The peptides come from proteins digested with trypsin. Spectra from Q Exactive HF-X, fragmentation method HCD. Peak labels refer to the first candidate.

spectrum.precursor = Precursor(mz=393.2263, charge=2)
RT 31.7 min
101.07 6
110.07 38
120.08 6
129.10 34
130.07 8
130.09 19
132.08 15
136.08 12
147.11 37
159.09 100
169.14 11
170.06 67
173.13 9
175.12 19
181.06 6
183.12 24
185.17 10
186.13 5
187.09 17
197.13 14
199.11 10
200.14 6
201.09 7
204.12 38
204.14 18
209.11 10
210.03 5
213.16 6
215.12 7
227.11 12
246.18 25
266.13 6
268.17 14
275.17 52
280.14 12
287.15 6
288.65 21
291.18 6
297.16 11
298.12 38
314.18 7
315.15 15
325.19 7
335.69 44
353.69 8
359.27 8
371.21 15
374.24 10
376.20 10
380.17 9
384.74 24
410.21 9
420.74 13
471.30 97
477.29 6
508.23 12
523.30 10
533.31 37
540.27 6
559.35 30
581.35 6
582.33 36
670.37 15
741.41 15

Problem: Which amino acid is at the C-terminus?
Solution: K, that is, lysine.

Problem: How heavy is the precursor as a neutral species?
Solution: Computed: 784.438 Da. Method: (m/z − 1.00728) × 2.

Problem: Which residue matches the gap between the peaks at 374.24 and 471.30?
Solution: Gap of 97.06 observed, consistent with residue mass 97.05 for proline (P).

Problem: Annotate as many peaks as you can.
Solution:
  147.11 y1 +K
  204.14 y2 +G
  275.17 y3 +A
  374.24 y4 +V
  471.30 y5 +P
  315.15 b2 +WQ
  129.10 y1-H2O
  130.09 y1-NH3
  186.13 y2-H2O
  582.33 y6-NH3
  298.12 b2-NH3
  287.15 a2
  268.17 internal PVA
  325.19 internal QPV
  101.07 Q immonium
  159.09 W immonium

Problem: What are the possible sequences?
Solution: WQPVAGK (90%)
Probable co-eluting peptide: AGHNQLIVAHGSTLR (4+, m/z 394.23): y1 175.12, b3 266.13, b4 380.17, b5 508.23, y5 533.31, y6 670.37, y7 741.41